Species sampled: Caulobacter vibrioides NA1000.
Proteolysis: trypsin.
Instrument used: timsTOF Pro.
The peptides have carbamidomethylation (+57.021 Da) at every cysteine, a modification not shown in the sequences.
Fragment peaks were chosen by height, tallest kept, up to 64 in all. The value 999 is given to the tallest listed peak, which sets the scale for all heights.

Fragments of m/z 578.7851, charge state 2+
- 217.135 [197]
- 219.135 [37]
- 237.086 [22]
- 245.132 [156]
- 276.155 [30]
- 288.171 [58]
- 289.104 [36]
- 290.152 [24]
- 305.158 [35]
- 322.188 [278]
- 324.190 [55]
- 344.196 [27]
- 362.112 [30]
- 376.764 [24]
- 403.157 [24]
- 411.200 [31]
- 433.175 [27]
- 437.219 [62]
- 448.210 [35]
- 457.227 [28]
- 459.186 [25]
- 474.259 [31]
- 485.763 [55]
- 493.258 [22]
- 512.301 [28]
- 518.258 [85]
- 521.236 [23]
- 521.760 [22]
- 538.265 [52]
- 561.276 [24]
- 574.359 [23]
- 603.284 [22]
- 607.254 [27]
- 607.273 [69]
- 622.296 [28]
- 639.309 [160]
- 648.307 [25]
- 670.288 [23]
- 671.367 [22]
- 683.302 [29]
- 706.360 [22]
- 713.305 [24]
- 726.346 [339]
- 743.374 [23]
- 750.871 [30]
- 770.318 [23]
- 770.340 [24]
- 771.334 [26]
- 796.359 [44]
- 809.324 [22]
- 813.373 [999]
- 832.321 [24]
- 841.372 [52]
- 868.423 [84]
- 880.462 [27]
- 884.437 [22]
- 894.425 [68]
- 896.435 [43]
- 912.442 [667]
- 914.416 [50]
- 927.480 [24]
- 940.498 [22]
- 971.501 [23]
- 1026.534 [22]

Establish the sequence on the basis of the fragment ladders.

At charge 2+, a precursor m/z of 578.7851 gives a neutral mass of 1155.556 Da.

For the y series, read from the C-terminus and start from water plus a proton (19.018):
y2 322.188: +303.170 = a gap, perhaps F + R
y3 437.219: +115.031 = D
y4 538.265: +101.046 = T
y5 639.309: +101.044 = T
y6 726.346: +87.037 = S
y7 813.373: +87.027 = S
y8 912.442: +99.069 = V
Final y -> MH+: 244.12 = a gap, perhaps F + P, or L/I + M

b-ion ladder, read starting at the N-terminus, from a single proton (1.007):
b2 245.132: +244.125 = a gap, perhaps F + P, or L/I + M
b3 344.196: +99.064 = V
b5 518.258: +174.062 = possibly S + S

From these steps alone: [244.125 Da]VSSTTD[303.170 Da].

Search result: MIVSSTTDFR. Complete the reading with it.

MI weighs 244.125, for the gap of 244.125.
FR weighs 303.170, for the gap of 303.170.
The whole peptide comes to 1155.559 Da, against 1155.556 measured.

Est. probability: 99%
Annotation: 217.135 (a2), 245.132 (b2), 305.158 (y2-NH3), 322.188 (y2), 344.196 (b3), 437.219 (y3), 448.210 (y8-NH3++), 518.258 (b5), 521.236 (y4-NH3), 538.265 (y4), 639.309 (y5), 726.346 (y6), 796.359 (y7-NH3), 813.373 (y7), 894.425 (y8-H2O), 912.442 (y8)